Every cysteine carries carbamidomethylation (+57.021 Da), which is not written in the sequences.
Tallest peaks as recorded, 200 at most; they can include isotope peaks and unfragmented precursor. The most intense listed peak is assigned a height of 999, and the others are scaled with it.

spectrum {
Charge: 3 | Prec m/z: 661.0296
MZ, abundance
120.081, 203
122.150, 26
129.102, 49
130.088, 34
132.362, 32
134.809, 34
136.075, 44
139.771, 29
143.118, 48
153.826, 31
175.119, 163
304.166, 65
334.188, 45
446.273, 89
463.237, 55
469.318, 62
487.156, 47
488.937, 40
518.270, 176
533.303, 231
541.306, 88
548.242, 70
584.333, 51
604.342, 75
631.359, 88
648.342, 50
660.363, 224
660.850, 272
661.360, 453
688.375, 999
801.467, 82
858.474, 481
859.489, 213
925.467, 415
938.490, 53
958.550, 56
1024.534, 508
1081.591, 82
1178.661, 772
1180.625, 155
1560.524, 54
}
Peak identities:
- y1, 175.119
- b8(2+), 463.237
- y4, 518.270
- y5, 631.359
- y6, 688.375
- y7, 801.467
- y8, 858.474
- b8, 925.467
- b9, 1024.534
- b11, 1180.625
Best hit: KLDINPEDVVGIGITNQR
ID confidence: high, 99%
Theoretical neutral mass: 1980.0640 Da
Mass error: +1.5 ppm
Share of listed intensity explained: 46%
Cleavages seen: 8 of 17
Measured neutral mass: 1980.067 Da

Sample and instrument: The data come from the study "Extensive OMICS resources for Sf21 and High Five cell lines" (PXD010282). The study covers Spodoptera frugiperda and Trichoplusia ni. Conditions of this sample: strain: High Five; material: cells; extract: tryptic peptides, high pH reversed-phase prefractionated; method: MaxQuant Andromeda peak list, HCD FTMS. For digestion, trypsin was used. These are deconvoluted peaks, so an ion of higher charge, the precursor included, can appear at its 1+ m/z.